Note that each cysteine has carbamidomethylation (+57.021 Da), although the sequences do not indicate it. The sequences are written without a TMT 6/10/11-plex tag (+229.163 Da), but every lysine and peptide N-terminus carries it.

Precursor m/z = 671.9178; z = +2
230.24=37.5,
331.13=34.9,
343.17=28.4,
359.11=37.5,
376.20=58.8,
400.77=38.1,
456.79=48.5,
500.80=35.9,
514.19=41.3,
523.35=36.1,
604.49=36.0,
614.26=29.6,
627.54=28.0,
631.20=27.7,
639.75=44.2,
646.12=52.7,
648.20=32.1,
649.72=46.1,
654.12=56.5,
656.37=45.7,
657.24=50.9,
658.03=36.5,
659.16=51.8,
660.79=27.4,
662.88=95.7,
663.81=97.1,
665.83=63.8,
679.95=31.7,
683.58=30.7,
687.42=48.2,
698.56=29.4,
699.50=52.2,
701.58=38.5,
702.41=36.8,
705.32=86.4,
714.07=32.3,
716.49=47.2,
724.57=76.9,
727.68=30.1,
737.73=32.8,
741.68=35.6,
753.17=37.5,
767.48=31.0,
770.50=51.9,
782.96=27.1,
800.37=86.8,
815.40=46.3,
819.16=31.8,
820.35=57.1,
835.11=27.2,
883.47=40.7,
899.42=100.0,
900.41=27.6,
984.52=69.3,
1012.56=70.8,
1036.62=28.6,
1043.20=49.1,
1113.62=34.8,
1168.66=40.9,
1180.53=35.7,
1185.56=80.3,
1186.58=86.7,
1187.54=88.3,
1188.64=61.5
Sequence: ETLNIVLVGR (0.99)
Elemental formula: C57[13C]4H108N15[15N]O17; Calculated mass: 1341.8183 Da; Error: +2.1 ppm; Bond coverage: 8 of 9; Protein match: GTPase IMAP family member 8 (GIMAP8, Q8ND71); Location: 437-446; Precursor neutral mass: 1341.821 Da; Residues whose order the peaks leave open: V8-G9
Marked peaks:
331.13  y3 or a1
359.11  b1
656.37  y6
662.88  precursor-H2O²⁺
687.42  b4
770.50  y7
800.37  b5
883.47  y8
899.42  b6
900.41  b6 iso1
984.52  y9
1012.56  b7
1168.66  b9

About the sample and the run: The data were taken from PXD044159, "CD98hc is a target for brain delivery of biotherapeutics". The analysed material came from Homo sapiens. Digestion of the proteins employed trypsin. Instrument used: Orbitrap Fusion. Fragmentation used: CID. Fragments were measured at unit resolution, so match them within 0.5 m/z.